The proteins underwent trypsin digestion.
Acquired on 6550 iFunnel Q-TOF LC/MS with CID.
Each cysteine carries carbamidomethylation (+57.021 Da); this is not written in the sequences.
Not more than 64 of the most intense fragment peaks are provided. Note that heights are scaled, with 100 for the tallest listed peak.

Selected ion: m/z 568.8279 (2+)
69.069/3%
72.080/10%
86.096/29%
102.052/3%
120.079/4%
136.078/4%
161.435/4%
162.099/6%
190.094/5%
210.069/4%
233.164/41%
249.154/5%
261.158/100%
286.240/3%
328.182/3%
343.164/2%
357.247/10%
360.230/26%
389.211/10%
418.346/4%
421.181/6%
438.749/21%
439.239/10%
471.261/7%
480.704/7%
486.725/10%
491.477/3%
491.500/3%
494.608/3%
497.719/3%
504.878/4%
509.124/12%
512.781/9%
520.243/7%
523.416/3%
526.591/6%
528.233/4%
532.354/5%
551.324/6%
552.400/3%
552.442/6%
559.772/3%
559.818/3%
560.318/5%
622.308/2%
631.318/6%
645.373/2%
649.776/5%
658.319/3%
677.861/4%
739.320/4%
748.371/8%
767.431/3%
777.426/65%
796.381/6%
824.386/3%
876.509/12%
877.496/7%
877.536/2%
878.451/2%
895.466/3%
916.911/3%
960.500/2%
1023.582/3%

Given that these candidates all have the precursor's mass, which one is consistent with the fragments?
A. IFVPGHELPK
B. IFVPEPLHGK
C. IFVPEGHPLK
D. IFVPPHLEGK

Candidate C: IFVPEGHPLK. Count of matched b and y ions: 8 for A, 8 for B, 10 for C and 7 for D.

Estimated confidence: 95%
Annotated peaks:
- 72.080: immonium V
- 86.096: immonium L/I
- 120.079: immonium F
- 233.164: a2
- 261.158: b2
- 357.247: y3
- 360.230: b3
- 389.211: y7(2+)
- 421.181: int(PEGH)
- 438.749: y8(2+)
- 439.239: b8(2+)
- 551.324: y5
- 559.818: p-18(2+)
- 560.318: p-17(2+)
- 631.318: int(PEGHPL)
- 777.426: y7
- 876.509: y8
- 1023.582: y9